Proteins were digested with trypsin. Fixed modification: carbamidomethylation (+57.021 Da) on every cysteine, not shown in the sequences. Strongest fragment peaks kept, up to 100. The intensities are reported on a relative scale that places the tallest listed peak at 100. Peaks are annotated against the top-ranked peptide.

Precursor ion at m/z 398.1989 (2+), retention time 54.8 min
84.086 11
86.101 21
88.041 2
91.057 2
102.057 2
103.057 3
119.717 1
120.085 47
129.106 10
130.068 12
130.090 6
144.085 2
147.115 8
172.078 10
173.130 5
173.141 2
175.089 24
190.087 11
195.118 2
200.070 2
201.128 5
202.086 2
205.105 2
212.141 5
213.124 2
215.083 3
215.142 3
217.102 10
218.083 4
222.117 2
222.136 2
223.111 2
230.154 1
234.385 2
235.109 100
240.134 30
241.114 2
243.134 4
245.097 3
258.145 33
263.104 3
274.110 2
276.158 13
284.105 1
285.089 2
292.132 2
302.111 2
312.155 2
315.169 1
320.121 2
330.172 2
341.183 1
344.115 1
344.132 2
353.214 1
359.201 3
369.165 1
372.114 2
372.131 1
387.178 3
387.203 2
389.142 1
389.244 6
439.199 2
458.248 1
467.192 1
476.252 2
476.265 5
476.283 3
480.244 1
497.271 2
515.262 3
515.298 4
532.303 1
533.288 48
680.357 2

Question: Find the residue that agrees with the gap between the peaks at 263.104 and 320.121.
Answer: Here the gap is 57.017, a match for glycine (G) with its residue mass of 57.021.

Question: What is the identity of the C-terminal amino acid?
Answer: The residue is lysine (K).

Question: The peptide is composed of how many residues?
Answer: 7 residues in total.

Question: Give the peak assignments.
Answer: {"147.115": "y1", "276.158": "y2", "389.244": "y3", "476.265": "y4", "533.288": "y5", "680.357": "y6", "263.104": "b2", "320.121": "b3", "258.145": "y2-H2O", "302.111": "b3-H2O", "389.142": "b4-H2O", "235.109": "a2", "292.132": "a3", "243.134": "internal-LE"}

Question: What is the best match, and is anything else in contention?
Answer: DFGSLEK, firm

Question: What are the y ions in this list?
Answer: y1, y2, y3, y4, y5 and y6.

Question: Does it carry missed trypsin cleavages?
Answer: None.

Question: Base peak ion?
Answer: You are looking at a2 at m/z 235.109, which corresponds to the first 2 residues (DF), charge 1+, minus CO.

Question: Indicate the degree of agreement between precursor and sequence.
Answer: The calculated m/z comes out at 398.1978, for an error of +2.8 ppm.